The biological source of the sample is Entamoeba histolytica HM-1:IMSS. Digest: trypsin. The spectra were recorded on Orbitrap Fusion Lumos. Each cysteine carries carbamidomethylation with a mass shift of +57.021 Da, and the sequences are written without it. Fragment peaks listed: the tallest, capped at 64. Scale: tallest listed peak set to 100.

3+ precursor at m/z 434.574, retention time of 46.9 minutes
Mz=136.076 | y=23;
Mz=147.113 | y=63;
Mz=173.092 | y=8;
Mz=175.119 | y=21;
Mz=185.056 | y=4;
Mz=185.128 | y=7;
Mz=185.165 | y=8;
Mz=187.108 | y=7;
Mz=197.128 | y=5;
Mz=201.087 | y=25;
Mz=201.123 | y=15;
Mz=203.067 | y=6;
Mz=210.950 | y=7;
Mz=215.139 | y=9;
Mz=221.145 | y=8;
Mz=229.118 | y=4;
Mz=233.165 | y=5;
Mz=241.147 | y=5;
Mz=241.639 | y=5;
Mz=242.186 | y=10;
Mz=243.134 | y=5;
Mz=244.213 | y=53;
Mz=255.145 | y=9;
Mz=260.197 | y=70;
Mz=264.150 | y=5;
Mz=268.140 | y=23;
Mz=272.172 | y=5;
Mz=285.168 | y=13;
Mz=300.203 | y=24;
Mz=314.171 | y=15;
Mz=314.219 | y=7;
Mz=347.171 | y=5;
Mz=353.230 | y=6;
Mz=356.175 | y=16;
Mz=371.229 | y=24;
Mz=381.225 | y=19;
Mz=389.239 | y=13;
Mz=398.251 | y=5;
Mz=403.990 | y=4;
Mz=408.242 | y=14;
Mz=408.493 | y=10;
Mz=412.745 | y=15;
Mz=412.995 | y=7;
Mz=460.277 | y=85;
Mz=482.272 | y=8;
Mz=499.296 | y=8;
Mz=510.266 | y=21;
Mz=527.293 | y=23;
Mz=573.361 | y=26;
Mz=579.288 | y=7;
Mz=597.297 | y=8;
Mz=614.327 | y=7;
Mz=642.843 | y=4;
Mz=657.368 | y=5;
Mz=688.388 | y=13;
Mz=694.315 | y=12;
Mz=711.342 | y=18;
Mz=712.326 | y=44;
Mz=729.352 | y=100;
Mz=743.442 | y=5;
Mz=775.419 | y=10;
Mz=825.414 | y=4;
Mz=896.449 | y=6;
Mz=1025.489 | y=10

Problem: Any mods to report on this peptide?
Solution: Negative.

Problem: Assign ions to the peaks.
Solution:
147.113,y1+
260.197,y2+
389.239,y3+
460.277,y4+
573.361,y5+
688.388,y6+
775.419,y7+
285.168,b2+
398.251,b3+
527.293,b4+
264.150,b4++
614.327,b5+
729.352,b6+
242.186,y2-H2O+
371.229,y3-H2O+
268.140,b2-NH3+
381.225,b3-NH3+
510.266,b4-NH3+
255.145,b4-H2O++
597.297,b5-NH3+
711.342,b6-H2O+
712.326,b6-NH3+
356.175,b6-H2O++
825.414,b7-NH3+
896.449,b8-NH3+
1025.489,b9-NH3+
499.296,a4+
173.092,internal-AE-CO
185.056,internal-SD-H2O
185.128,internal-IA
201.087,internal-AE
201.123,internal-DI-CO
203.067,internal-SD
215.139,internal-LE-CO
229.118,internal-DI
243.134,internal-LE
314.171,internal-IAE

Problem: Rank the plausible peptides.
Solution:
1) QRLESDIAELK (0.99)

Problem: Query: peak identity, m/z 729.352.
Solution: m/z 729.352, ion b6+, the first 6 residues (QRLESD), charge 1+.

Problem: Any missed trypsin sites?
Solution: The chain stayed uncut after R2, which makes 1.

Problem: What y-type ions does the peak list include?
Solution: y1, y2, y3, y4, y5, y6 and y7.

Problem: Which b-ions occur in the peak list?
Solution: b2, b3, b4, b5 and b6.